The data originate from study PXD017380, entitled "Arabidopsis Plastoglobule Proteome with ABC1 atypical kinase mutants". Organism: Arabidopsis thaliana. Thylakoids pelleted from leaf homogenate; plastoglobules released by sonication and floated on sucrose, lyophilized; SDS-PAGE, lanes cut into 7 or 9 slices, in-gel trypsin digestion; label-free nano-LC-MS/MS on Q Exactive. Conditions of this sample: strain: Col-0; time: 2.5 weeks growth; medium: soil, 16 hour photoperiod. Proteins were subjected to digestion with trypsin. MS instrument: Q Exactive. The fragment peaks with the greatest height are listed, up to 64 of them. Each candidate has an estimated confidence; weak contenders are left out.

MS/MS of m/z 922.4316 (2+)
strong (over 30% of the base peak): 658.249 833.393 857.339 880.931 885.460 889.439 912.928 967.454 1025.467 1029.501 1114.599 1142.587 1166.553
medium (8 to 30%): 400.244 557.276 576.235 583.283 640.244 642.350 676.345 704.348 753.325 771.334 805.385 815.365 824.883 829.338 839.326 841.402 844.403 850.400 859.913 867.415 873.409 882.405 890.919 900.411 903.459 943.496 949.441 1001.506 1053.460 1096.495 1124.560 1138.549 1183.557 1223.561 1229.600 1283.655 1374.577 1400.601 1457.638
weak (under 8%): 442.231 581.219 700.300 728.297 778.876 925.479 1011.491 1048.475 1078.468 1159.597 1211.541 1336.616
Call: unassigned